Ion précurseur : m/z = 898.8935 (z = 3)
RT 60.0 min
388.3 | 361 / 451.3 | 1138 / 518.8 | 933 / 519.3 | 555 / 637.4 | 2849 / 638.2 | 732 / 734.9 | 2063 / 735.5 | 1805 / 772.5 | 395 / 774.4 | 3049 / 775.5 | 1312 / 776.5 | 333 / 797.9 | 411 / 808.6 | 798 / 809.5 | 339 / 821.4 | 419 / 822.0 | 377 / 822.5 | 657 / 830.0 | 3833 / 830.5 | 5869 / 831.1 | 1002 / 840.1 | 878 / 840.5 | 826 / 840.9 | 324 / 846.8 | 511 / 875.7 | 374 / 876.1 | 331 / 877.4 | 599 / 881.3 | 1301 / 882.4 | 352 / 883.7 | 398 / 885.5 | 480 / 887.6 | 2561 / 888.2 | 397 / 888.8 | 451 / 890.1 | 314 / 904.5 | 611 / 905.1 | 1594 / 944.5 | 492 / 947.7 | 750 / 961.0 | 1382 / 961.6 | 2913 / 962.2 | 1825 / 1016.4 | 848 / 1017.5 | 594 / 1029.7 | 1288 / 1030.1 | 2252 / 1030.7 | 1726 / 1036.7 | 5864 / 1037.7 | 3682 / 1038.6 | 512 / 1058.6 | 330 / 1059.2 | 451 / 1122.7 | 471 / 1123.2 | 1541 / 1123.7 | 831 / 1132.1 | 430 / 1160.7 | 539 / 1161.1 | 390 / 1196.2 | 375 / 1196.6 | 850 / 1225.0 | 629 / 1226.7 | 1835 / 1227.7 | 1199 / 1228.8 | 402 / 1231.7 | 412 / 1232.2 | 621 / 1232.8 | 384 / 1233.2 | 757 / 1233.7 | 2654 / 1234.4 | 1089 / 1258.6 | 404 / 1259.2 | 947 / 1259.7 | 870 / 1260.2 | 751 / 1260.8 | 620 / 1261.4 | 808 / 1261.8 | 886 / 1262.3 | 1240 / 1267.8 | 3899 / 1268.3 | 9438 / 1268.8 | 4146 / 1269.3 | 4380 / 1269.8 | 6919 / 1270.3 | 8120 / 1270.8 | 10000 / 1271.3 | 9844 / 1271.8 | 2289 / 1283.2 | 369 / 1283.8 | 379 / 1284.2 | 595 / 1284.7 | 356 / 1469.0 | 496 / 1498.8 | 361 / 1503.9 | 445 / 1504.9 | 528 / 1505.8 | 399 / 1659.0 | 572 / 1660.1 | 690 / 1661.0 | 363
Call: [TMTpro]-AK[TMTpro]LDK[TMTpro]PLEIHGEK[TMTpro], 99%
Mods: a TMTpro tag on the N-terminus, a TMTpro tag on K2, a TMTpro tag on K5 and a TMTpro tag on K13; Calculated mass: 2693.6586 Da; Share of listed intensity explained: 27%; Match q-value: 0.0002; Protein match: Conserved membrane protein in copper uptake, YcnI (KY5_3980, A0A291QBQ3); Residues: 89-101
Ions assigned:
- y1, 451.3
- b4^2, 518.8
- y3, 637.4
- b5^2, 734.9
- y4, 774.4
- y4 isotope, 775.5
- b2, 808.6
- b2 isotope, 809.5
- y9^2, 830.0
- b7^2, 840.1
- y5, 887.6
- b9^2, 961.6
- y6, 1016.4
- y6 isotope, 1017.5
- b10^2, 1030.1
- b4, 1036.7
- b4 isotope, 1037.7
- b12^2, 1122.7
- y8, 1226.7
- y8 isotope, 1227.7
- b5, 1469.0
- y9, 1659.0
- y9 isotope, 1660.1

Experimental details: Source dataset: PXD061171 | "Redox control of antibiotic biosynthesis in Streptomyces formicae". The sample was taken from Streptomyces formicae. Protein digestion was performed with trypsin. The fragmentation method was CID, and the measurements were made on Orbitrap Eclipse. The fragment scans are low resolution (about ±0.5 m/z).